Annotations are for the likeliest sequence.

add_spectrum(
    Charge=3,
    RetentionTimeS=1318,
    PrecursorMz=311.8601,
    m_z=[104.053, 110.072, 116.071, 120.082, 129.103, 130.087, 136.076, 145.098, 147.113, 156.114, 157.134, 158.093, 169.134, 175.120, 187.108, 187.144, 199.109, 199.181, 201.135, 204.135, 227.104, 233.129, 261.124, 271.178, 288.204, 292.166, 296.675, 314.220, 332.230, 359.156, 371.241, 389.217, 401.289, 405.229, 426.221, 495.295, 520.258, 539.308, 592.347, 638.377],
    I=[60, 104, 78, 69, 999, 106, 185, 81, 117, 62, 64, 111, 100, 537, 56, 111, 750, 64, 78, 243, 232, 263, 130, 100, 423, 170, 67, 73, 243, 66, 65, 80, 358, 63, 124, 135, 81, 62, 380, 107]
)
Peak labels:
- y1, 175.12
- y3, 426.22
- y1-NH3, 158.09
- y5, 638.38
- imm H, 110.07
- a2, 169.13
- y4, 539.31
Plausible peptides:
1. VPVVIHNR, probability 98%
Modified residues: none | Molecular formula: C42H72N14O10 | Calculated mass: 932.5556 Da | Error: +3.1 ppm | Backbone bonds with an ion: 4 of 7 | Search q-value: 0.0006 | From protein: Hydrolase, TatD family (FUT82_06230, A0A0B7GR35) | Protein positions: 125-132 | Measured neutral mass: 932.558 Da | Stretches of unproven order: V1-V3, H6-N7

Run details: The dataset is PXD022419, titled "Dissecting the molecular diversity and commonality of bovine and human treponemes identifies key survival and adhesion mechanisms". Sample conditions: material: cell pellet. The digest was prepared with trypsin. The peptides were measured on Q Exactive.